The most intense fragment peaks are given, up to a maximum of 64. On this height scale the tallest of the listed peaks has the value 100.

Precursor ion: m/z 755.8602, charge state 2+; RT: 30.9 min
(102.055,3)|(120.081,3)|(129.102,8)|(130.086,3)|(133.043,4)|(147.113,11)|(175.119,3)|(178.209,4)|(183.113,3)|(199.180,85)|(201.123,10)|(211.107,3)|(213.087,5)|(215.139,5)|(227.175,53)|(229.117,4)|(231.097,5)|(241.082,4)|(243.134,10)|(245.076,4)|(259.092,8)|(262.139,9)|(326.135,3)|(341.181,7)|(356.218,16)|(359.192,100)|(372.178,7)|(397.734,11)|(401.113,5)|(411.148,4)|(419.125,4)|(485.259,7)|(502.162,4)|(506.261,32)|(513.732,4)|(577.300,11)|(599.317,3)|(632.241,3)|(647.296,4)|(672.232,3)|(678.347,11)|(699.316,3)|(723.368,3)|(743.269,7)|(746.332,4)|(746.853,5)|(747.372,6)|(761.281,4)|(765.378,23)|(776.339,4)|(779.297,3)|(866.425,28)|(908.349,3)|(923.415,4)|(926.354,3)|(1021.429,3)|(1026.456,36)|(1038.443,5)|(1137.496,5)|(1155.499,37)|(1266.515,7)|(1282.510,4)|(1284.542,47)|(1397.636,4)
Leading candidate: LLEEC[Carbamidomethyl]TSTAFPDK [99%]
Modifications: carbamidomethylation on C5 | Formula: C65H103N15O24S | Error: +2.5 ppm | Matched intensity: 83% | Backbone bonds with an ion: 12 of 12 | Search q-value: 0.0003 | Neutral mass: 1509.706 Da
Labelled peaks:
Imm-E	102.055
Imm-F	120.081
y1-H2O+	129.102
y1-NH3+	130.086
Imm-C(cam)	133.043
y1+	147.113
a2+	199.180
internal PD	213.087
internal LE-CO	215.139
b2+	227.175
internal EE-CO	231.097
internal EE-H2O	241.082
internal LE	243.134
internal EE	259.092
y2+	262.139
y3-H2O+	341.181
b3+	356.218
y3+	359.192
internal LEE	372.178
internal EEC[Carbamidomethyl]-H2O	401.113
internal EEC[Carbamidomethyl]	419.125
b4+	485.259
y4+	506.261
y9++	513.732
y5+	577.300
y6+	678.347
y12++	699.316
b6+	746.332
parent-H2O++	746.853
y7+	765.378
y8+	866.425
y9+	1026.456
y10-H2O+	1137.496
y10+	1155.499
y11+	1284.542
y12+	1397.636

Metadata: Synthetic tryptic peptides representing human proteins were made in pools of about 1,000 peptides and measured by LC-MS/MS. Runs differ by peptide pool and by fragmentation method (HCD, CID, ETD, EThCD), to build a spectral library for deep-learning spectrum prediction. Conditions of this sample: run type: standard; material: synthetic tryptic peptide pool. Fragment spectra were generated by HCD and measured on Orbitrap Fusion ETD. Sample: chemically synthesised peptides.